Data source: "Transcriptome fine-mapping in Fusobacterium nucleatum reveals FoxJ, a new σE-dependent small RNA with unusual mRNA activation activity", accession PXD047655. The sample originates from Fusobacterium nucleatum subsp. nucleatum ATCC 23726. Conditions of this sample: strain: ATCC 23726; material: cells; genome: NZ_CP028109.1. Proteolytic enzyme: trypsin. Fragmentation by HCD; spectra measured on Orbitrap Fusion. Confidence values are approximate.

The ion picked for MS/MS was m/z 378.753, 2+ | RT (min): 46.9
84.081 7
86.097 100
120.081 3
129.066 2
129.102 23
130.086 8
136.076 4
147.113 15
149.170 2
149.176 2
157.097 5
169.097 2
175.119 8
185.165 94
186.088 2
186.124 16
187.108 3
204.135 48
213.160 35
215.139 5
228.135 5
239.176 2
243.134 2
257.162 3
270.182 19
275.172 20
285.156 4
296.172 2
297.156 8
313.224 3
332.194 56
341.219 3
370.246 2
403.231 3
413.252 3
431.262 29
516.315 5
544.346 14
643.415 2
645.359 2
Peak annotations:
147.113 y(1)
204.135 y(2)
275.172 y(3)
332.194 y(4)
431.262 y(5)
544.346 y(6)
643.415 y(7)
213.160 b(2)
129.102 y(1)-H2O
130.086 y(1)-NH3
186.124 y(2)-H2O
187.108 y(2)-NH3
257.162 y(3)-H2O
185.165 a(2)
129.066 int(GA)
157.097 int(VG)
186.088 int(GAG)
228.135 int(VGA)
270.182 int(IVG)
285.156 int(VGAG)
341.219 int(IVGA)
84.081 imm. K-NH3
86.097 imm. L/I
Potential peptides:
1) IVIVGAGK	99%
Mods: none
Explained intensity: 90%
Bond coverage: 7 of 7
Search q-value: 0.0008
From protein: Trk system potassium uptake protein TrkA (trkA, D5RB08)
Species: Fusobacterium nucleatum
Observed mass: 755.491 Da